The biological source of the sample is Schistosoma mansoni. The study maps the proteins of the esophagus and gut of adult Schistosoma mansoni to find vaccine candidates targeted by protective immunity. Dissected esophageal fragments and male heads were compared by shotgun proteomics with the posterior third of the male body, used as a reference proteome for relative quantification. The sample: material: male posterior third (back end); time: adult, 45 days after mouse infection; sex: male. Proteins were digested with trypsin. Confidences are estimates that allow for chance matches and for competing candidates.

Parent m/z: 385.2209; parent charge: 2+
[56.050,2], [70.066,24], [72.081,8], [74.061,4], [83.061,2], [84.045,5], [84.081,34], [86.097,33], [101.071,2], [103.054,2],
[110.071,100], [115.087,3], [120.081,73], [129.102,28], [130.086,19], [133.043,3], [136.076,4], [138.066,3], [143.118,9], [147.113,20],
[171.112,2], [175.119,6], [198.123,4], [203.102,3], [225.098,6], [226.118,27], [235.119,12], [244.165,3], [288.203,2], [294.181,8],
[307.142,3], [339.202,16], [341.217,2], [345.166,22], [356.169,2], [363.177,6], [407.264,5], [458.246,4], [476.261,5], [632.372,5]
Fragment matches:
147.113,y1
244.165,y2
171.112,b2
129.102,y1-18
130.086,y1-17
143.118,a2
235.119,HP internal
356.169,AFH internal
70.066,imm(P)
84.081,imm(K-17)
86.097,imm(L/I)
110.071,imm(H)
120.081,imm(F)
Leading candidate: GLAFHPK (good)
Modifications: none
Molecular formula: C37H56N10O8
Precursor mass error: -1.3 ppm
Protein match: Coatomer subunit alpha (A0A5K4F234)
Neutral mass: 768.427 Da